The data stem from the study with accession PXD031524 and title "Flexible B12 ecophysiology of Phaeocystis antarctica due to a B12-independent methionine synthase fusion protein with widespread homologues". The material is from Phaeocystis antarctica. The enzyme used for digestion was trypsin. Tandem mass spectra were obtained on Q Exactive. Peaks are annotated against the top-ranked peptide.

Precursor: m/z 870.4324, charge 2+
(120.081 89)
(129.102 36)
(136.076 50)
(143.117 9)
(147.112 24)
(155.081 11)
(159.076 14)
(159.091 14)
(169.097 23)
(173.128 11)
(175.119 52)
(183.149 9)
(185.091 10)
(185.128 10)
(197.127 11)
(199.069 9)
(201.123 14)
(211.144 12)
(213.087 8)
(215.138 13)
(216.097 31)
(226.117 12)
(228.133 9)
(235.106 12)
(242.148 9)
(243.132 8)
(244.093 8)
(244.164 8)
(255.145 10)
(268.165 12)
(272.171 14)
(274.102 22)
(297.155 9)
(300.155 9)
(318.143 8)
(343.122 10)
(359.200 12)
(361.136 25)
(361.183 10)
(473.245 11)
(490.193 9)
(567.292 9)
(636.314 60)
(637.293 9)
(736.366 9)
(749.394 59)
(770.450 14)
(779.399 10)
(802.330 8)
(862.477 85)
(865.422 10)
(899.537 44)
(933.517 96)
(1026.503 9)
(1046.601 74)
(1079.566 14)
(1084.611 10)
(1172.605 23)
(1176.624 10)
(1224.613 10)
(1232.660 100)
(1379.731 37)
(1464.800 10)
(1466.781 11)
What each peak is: 120.081 (immonium F) | 136.076 (immonium Y) | 159.076 (b2) | 175.119 (y1) | 185.091 (int. SP) | 185.128 (int. LA) | 215.138 (int. EL-CO) | 235.106 (int. SF) | 243.132 (int. EL) | 255.145 (y2-NH3) | 272.171 (y2) | 274.102 (b3) | 300.155 (int. GEL) | 343.122 (b4-H2O) | 359.200 (y3) | 361.136 (b4) | 473.245 (y4) | 490.193 (b5-H2O) | 636.314 (y5) | 749.394 (y6) | 862.477 (y7) | 933.517 (y8) | 1046.601 (y9) | 1232.660 (y11) | 1379.731 (y12) | 1466.781 (y13)
What it could be:
- TGDSFGELALLYNSPR: 99%
Share of listed intensity explained: 64%; Organism: Phaeocystis antarctica; Neutral mass: 1738.850 Da; Order not shown by the fragments: T1-G2, G6-E7